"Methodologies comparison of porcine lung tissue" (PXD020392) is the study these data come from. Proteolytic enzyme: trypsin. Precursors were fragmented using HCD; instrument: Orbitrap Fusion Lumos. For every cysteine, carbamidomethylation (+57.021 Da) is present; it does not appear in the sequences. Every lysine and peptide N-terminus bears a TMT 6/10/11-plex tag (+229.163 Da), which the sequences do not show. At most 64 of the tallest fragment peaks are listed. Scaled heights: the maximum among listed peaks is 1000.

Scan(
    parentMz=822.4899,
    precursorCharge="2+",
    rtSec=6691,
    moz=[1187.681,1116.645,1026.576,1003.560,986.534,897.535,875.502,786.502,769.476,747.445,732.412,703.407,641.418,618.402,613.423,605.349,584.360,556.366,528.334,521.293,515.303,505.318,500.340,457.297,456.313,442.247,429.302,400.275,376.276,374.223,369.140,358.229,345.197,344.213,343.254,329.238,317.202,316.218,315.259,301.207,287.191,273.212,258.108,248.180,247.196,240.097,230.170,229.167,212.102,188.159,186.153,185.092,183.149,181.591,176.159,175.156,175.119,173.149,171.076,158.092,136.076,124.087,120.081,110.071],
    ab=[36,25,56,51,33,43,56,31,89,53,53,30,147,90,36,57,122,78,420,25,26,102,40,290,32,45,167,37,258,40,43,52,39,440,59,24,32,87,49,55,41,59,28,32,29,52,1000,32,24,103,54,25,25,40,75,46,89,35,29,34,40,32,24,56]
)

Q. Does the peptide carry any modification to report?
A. Negative.

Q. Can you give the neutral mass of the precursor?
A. The neutral mass is 1642.965 Da, from (m/z − 1.00728) × 2.

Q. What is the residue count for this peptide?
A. The peptide is 10 residues long.

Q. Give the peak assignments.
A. {"230.170": "intact tag", "240.097": "internal QE-18", "258.108": "internal QE", "316.218": "a1", "344.213": "b1", "376.276": "y1", "429.302": "a2", "457.297": "b2", "500.340": "a3", "505.318": "y2", "528.334": "b3", "613.423": "a4", "618.402": "y3", "641.418": "b4", "747.445": "y4", "769.476": "b5", "875.502": "y5", "897.535": "b6", "986.534": "y6-17", "1003.560": "y6", "1026.576": "b7", "1116.645": "y7", "1187.681": "y8"}

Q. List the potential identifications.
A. NIAIQQELEK
Confidence in the match: secure
Alternatives: nothing close

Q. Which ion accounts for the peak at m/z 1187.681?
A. m/z 1187.681 = y8; the last 8 residues (AIQQELEK), charge 1+.

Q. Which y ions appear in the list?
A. y1, y2, y3, y4, y5, y6, y7 and y8.